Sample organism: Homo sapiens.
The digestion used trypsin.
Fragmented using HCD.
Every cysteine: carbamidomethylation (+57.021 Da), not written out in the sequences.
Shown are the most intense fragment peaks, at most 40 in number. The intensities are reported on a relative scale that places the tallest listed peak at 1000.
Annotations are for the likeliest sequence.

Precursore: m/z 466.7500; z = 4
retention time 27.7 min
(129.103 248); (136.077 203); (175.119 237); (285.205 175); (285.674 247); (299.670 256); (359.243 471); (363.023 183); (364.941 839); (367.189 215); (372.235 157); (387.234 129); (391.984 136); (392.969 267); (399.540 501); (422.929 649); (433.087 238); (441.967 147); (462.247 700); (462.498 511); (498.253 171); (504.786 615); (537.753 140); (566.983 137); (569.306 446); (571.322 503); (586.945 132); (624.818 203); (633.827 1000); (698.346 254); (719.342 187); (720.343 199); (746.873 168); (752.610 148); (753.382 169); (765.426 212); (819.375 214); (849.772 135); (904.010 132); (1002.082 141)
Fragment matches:
y(1): 175.12
b(2): 285.21
b(5)^2: 299.67
y(3): 359.24
b(9)^3: 367.19
b(3): 372.24
b(10)^3: 399.54
parent-H2O^4: 462.25
parent-H2O^4 13C: 462.50
y(13)^3: 498.25
y(9)^2: 504.79
y(10)^2: 569.31
y(5): 571.32
y(11)-H2O^2: 624.82
y(11)^2: 633.83
y(12)^2: 698.35
y(13)^2: 746.87
y(7): 765.43
Plausible peptides:
1) RKSPEEESRPPPDLAR, very strong, 99%
Mods: none
Elemental formula: C78H130N26O27
Calculated mass: 1862.9599 Da
Precursor mass error: +5.9 ppm
Cleavages seen: 11 of 15
Organism: Homo sapiens
Measured neutral mass: 1862.971 Da